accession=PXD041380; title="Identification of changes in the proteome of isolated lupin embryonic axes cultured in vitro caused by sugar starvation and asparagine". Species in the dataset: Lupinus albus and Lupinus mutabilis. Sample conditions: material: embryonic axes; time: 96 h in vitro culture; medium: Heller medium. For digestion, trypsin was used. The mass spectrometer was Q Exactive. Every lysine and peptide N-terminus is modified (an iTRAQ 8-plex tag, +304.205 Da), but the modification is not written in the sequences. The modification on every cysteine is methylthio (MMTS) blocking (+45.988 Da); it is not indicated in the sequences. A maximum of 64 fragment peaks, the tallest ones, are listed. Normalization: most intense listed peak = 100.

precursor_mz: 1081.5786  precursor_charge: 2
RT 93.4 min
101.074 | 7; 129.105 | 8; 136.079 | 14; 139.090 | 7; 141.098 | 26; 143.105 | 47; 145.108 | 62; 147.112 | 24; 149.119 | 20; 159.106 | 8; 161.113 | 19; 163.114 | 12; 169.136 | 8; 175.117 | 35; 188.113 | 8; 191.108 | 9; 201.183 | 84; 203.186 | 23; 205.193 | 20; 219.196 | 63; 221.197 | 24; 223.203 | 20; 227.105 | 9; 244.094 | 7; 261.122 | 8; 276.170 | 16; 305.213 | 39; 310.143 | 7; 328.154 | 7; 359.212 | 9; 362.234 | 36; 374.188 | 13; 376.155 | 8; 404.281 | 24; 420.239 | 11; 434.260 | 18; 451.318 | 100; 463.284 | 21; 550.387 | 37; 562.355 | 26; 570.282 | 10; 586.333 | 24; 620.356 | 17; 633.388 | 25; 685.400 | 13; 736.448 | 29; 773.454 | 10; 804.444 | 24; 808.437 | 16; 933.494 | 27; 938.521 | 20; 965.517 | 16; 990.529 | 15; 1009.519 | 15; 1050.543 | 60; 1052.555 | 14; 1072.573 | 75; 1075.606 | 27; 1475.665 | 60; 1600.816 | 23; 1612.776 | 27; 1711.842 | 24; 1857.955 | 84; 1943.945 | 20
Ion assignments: [(305.213, "cleaved tag"), (362.234, "b1"), (451.318, "y1"), (463.284, "b2"), (550.387, "y2"), (562.355, "b3"), (633.388, "b4"), (736.448, "y4"), (773.454, "b6-H2O"), (938.521, "b7"), (1052.555, "y7"), (1072.573, "p-H2O^2+"), (1600.816, "y13"), (1612.776, "b14"), (1711.842, "b15")]
Suggested sequence: GTVATGFTANSDGEVK - 0.98
Mods: only the fixed ones
Mass error: -2.3 ppm
Intensity explained: 31%
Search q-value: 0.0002